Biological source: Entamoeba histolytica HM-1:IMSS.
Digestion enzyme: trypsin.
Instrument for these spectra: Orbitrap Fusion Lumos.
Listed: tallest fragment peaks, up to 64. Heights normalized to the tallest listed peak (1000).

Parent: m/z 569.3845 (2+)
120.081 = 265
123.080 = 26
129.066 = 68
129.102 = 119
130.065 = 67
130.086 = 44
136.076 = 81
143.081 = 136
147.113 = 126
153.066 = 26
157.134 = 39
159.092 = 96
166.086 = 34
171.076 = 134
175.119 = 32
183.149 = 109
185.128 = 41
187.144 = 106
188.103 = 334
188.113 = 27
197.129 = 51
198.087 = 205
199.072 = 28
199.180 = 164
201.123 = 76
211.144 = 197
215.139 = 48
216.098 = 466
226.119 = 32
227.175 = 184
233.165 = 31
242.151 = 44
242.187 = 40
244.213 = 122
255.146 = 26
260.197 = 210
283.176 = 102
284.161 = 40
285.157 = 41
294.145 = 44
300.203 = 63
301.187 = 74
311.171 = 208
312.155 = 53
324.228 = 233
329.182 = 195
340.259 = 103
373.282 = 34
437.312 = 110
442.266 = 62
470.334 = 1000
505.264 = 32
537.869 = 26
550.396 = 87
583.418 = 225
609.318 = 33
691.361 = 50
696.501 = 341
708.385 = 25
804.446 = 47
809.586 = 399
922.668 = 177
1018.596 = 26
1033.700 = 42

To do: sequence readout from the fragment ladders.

Precursor record: m/z 569.3845 | charge 2+ | neutral mass 1136.754 Da.

y series (read from the C-terminus; start 19.018, water plus a proton):
y1 147.113: +128.095 = K
y2 260.197: +113.084 = L/I
y3 373.282: +113.085 = L/I
y4 470.334: +97.052 = P
y5 583.418: +113.084 = L/I
y6 696.501: +113.083 = L/I
y7 809.586: +113.085 = L/I
y8 922.668: +113.082 = L/I
Step from the final y ion to the whole peptide (MH+): 215.09 = a gap that could be N + T, or Q + S

From a start of one proton (1.007), the b ions read from the N-terminal end:
b2 216.098: +215.091 = a gap that could be N + T, or Q + S
b3 329.182: +113.084 = L/I
b4 442.266: +113.084 = L/I

From these steps alone: [215.091 Da]LLLLPLLK. Each L may be isoleucine.

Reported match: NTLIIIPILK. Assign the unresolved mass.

- NT: calculated 215.091, observed 215.091
Total: 1136.753 Da calculated, 1136.754 Da from the precursor.

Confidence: very high
Matched peaks:
129.102	y1-H2O
130.086	y1-NH3
147.113	y1
183.149	int(IP-CO)
187.144	int(TL-CO)
188.103	a2
197.129	int(TL-H2O)
198.087	b2-H2O
199.072	b2-NH3
199.180	int(LI-CO)
211.144	int(IP)
215.139	int(TL)
216.098	b2
227.175	int(LI)
242.187	y2-H2O
260.197	y2
301.187	a3
311.171	b3-H2O
312.155	b3-NH3
324.228	int(IIP)
329.182	b3
340.259	int(LII)
373.282	y3
437.312	int(IIIP)
442.266	b4
470.334	y4
583.418	y5
696.501	y6
809.586	y7
922.668	y8